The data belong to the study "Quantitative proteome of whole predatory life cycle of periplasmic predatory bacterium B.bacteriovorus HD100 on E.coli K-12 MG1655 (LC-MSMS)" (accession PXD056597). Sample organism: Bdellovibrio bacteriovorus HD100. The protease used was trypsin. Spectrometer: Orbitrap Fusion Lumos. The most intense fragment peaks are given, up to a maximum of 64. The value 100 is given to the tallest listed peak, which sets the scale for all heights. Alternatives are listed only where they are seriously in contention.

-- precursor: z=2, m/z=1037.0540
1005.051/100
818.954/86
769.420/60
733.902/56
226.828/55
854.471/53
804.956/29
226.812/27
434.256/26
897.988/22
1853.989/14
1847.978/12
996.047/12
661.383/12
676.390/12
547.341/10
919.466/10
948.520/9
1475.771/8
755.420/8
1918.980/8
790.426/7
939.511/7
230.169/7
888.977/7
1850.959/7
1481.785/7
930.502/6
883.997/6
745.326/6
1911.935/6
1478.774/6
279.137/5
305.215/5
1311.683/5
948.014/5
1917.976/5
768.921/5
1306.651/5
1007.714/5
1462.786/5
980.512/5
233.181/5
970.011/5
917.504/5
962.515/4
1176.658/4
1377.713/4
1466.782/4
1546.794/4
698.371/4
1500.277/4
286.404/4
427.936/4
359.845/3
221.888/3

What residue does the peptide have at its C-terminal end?
Leucine or isoleucine (L/I).

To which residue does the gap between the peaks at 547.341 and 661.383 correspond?
Observed difference: 114.042. Matching residue: asparagine (N). Residue mass: 114.043.

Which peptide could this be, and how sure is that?
#1 (+304.21)-ELNEEK(+304.21)DAVASM(+15.99)L (almost certain)

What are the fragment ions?
ion	m/z
precursor-CH4SO 2+	1005.05
b9 2+	818.95
b8 2+	769.42
b7 2+	733.90
b10 2+	854.47
b1	434.26
b11 2+	897.99
b3	661.38
b6 2+	676.39
b2	547.34
b5	919.47
b4	790.43
b11-H2O 2+	888.98
y2	279.14
intact tag	305.22
b7	1466.78

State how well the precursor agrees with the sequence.
By calculation the m/z is 1037.0551, which means an error of -1.1 ppm.

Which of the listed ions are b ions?
b1, b2, b3, b4, b5, b6, b7, b8, b9, b10 and b11.

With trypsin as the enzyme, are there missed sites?
Missed after K6; count 1.

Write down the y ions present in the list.
y2.